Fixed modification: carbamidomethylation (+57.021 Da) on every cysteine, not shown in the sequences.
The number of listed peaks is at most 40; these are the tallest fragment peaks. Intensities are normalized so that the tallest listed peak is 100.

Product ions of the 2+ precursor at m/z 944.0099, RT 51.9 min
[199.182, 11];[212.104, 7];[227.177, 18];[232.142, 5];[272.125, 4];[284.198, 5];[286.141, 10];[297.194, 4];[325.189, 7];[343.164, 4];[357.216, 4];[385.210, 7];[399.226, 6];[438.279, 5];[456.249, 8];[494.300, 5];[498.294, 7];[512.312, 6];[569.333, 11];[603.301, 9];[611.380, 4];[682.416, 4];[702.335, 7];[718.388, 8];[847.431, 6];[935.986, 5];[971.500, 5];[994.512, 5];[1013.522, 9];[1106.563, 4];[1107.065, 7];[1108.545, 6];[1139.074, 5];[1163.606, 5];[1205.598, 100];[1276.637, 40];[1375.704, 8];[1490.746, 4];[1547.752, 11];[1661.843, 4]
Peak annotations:
1205.598 y11
1276.637 y12
227.177 b2
1547.752 y15
199.182 a2
286.141 internal LGD
603.301 y11 2+
1375.704 y13
718.388 y7
212.104 internal PN
385.210 internal LGDV
512.312 b5
399.226 internal LLGD
847.431 y8
1108.545 y10
494.300 b5-H2O
232.142 y2
284.198 internal LLG
682.416 b7
272.125 internal GDV
611.380 b6
1490.746 y14
343.164 internal GDVA
Call: LLLGDVAPNFEANTTVGR
Confidence: firm, 99%
Runners-up: none found
Modified residues: none; Monoisotopic mass: 1885.9898 Da; Matched intensity: 74%; From protein: Peroxiredoxin-6 (PRDX6, P30041); Protein positions: 5-22; Taxon: Homo sapiens; Measured neutral mass: 1886.005 Da

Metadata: Taxonomy: Homo sapiens. Precursor fragmentation: HCD.